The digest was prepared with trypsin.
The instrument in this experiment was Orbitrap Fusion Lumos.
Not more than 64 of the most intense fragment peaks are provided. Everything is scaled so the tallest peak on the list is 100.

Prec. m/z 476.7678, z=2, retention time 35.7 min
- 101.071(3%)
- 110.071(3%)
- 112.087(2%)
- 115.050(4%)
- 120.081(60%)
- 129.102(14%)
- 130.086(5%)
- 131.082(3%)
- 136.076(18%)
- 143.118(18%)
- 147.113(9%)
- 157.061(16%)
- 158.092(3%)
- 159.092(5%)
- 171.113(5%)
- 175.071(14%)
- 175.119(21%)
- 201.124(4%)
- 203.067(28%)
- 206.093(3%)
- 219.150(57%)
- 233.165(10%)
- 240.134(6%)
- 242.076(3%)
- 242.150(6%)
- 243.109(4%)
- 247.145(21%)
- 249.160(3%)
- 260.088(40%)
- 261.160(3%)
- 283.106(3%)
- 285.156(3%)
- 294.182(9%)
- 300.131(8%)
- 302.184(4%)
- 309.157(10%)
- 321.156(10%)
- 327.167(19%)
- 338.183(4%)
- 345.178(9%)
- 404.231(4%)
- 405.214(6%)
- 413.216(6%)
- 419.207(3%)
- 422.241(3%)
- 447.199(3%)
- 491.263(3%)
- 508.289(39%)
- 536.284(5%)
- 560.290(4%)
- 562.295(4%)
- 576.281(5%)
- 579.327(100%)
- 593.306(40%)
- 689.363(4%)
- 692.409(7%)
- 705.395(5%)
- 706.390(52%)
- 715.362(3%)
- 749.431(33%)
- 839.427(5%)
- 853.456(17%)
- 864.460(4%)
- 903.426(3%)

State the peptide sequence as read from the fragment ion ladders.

A precursor at m/z 476.7678 with charge 2+ means a neutral mass of 951.521 Da.

Start at 19.018 (water plus a proton) and follow the y series from the C-terminus:
y1 147.113: +128.095 = K
y2 294.182: +147.069 = F
y3 422.241: +128.059 = Q
y4 536.284: +114.043 = N
y5 593.306: +57.022 = G
y6 706.390: +113.084 = L/I
y7 853.456: +147.066 = F
The whole peptide (MH+) lies 99.07 above the last y ion, matching V

Record: peptide VFIGNQFK, matched; mass 951.518 Da, calculated. The ladders do not distinguish L from I.

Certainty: 0.99
Ions assigned: [(101.071, "immonium Q"), (120.081, "immonium F"), (129.102, "y1-H2O"), (130.086, "y1-NH3"), (147.113, "y1"), (219.150, "a2"), (247.145, "b2"), (285.156, "int(IGN)"), (294.182, "y2"), (300.131, "int(GNQ)"), (404.231, "y3-H2O"), (405.214, "y3-NH3"), (413.216, "int(IGNQ)"), (422.241, "y3"), (447.199, "int(GNQF)"), (536.284, "y4"), (576.281, "y5-NH3"), (593.306, "y5"), (689.363, "y6-NH3"), (706.390, "y6"), (853.456, "y7")]